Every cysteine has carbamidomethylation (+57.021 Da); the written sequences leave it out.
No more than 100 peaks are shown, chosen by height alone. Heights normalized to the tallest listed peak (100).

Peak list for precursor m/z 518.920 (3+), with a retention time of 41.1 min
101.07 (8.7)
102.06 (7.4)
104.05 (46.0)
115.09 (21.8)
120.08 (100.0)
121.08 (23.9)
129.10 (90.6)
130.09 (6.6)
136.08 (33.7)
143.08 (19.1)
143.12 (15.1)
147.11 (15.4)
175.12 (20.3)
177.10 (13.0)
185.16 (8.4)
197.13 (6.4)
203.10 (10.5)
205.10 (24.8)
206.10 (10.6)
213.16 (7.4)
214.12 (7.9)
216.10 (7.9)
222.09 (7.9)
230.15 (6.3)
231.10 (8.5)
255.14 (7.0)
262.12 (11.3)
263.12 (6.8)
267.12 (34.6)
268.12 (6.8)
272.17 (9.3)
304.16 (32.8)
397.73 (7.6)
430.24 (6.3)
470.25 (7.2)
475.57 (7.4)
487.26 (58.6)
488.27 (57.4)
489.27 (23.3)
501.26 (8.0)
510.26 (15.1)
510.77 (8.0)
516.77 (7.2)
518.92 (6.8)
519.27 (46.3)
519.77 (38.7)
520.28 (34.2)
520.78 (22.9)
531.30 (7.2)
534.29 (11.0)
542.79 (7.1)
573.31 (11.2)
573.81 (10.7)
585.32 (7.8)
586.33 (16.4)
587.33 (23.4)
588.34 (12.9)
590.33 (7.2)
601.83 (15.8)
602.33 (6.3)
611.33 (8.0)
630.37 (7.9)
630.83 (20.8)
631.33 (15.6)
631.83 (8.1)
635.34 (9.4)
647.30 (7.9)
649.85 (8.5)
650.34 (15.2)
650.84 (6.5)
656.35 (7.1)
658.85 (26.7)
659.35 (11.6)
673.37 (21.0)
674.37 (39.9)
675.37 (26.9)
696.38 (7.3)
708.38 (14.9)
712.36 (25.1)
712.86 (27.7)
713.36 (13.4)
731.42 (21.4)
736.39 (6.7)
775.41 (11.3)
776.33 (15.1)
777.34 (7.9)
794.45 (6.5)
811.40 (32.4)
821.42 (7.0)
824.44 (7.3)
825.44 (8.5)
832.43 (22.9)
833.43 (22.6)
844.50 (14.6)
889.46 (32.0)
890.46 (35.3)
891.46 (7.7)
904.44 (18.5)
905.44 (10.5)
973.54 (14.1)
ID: MYDLKKEEVDER
Chance of being right: 0.99
Formula: C66H107N17O24S; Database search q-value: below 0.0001; Observed mass: 1553.738 Da
Peak assignments: 175.12 is y1+, 304.16 is y2+, 647.30 is y5+, 904.44 is y7+, 516.77 is y8++, 573.31 is y9++, 630.83 is y10++, 712.36 is y11++, 267.12 is a2+, 102.06 is Imm-E, 104.05 is Imm-M, 136.08 is Imm-Y, 268.12 is a2+ iso1, 573.81 is y9++ iso1, 631.33 is y10++ iso1, 631.83 is y10++ iso2, 712.86 is y11++ iso1, 713.36 is y11++ iso2, 905.44 is y7+ iso1
Another precursor seems to contribute: FGGTSVGSAPR (2+), giving 205.10 is b2+, 262.12 is b3+, 272.17 is y2+, 430.24 is y4+, 487.26 is y5+, 586.33 is y6+, 673.37 is y7+

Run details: Protein cleavage by trypsin. These are HCD spectra acquired on Orbitrap Exploris 480.